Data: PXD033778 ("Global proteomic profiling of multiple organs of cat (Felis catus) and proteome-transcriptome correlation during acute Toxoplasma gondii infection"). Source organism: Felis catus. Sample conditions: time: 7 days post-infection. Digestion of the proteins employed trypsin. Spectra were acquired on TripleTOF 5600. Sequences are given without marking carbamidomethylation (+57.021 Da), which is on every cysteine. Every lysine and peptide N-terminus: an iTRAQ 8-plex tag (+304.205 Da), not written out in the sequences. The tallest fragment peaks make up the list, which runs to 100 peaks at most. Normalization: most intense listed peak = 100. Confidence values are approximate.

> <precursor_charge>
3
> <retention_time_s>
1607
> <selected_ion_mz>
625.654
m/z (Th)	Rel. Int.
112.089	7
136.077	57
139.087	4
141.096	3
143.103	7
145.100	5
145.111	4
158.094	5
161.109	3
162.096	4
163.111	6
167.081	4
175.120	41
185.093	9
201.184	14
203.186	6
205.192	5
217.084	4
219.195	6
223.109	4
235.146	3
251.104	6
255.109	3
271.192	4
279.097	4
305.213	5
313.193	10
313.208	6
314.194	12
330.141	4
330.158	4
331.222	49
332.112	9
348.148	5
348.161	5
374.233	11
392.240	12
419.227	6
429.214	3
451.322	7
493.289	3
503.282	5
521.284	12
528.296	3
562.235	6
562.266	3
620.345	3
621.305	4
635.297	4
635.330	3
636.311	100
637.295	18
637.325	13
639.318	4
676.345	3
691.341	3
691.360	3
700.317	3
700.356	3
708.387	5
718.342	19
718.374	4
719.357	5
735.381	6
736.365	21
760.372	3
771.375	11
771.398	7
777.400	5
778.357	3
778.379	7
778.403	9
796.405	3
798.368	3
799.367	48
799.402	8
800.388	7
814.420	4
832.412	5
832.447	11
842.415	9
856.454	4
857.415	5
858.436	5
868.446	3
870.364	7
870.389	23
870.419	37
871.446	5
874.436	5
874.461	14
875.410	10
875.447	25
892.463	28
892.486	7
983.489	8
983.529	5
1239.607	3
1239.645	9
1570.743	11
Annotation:
175.120 y1
331.222 y2
708.387 y5
892.463 y7
503.282 y8 2+
1239.645 y10
392.240 b1
521.284 b2
636.311 b3
799.367 b4
870.419 b5
983.489 b6
158.094 y1-NH3
313.208 y2-H2O
314.194 y2-NH3
429.214 y3-NH3
528.296 y4-NH3
691.360 y5-NH3
777.400 y6-H2O
778.379 y6-NH3
874.461 y7-H2O
875.447 y7-NH3
842.415 b12-NH3 2+
493.289 a2
167.081 internal PS-H2O
185.093 internal PS
223.109 internal SY-CO
251.104 internal SY
279.097 internal DY
136.077 immonium Y
305.213 tag ion
Proposed sequence: SEDYALPSYVDRR (99%)
Elemental formula: C75[13C]7H127N22[15N]O27
Monoisotopic mass: 1873.9477 Da
Explained intensity: 55%
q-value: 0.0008
Protein: Cytochrome c oxidase subunit 4 (COX4I1, A0ABI7WGZ5)
Residues: 39-51
Taxon: Felis catus
Precursor neutral mass: 1873.940 Da